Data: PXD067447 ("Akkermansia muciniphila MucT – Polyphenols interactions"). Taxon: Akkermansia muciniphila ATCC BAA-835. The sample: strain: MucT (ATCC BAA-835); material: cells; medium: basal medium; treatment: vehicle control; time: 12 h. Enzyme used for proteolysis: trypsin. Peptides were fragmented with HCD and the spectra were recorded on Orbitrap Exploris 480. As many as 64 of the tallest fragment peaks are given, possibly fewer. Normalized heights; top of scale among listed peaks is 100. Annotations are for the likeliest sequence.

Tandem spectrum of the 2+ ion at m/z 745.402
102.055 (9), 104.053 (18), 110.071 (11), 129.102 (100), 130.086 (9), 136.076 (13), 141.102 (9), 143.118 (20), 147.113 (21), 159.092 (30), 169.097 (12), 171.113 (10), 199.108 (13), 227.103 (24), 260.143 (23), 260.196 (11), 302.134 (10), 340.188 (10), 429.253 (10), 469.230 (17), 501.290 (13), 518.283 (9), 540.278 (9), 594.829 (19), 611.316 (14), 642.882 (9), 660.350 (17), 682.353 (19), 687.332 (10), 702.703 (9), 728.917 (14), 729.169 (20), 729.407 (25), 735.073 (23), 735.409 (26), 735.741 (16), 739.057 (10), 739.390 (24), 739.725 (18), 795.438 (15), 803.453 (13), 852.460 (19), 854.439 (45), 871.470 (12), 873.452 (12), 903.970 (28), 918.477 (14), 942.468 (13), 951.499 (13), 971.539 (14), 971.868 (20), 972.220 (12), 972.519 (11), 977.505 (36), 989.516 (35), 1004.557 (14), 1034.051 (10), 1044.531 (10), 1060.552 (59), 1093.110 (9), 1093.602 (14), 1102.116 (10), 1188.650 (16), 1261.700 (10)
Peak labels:
- y(1) +K, 147.113
- y(2) +L, 260.196
- y(4) +EE, 518.283
- y(7) +SVV, 803.453
- y(8) +D, 918.477
- y(9) +A, 989.516
- y(10) +A, 1060.552
- y(11) +K, 1188.650
- y(11)(2+), 594.829
- y(12)(2+) +M, 660.350
- b(2) +GI, 171.113
- b(5) +MKA, 501.290
- b(9), 873.452
- b(10) +V, 972.519
- y(1)-H2O, 129.102
- y(1)-NH3, 130.086
- a(2), 143.118
- int. DSV, 302.134
- immonium E, 102.055
- immonium M, 104.053
Interpretation: GIMKAADSVVEELK (0.99)
PTMs: none
Molecular formula: C64H112N16O22S
Explained intensity: 37%
Bonds covered: 10 of 13
Stretches of unproven order: G1-I2, S8-V9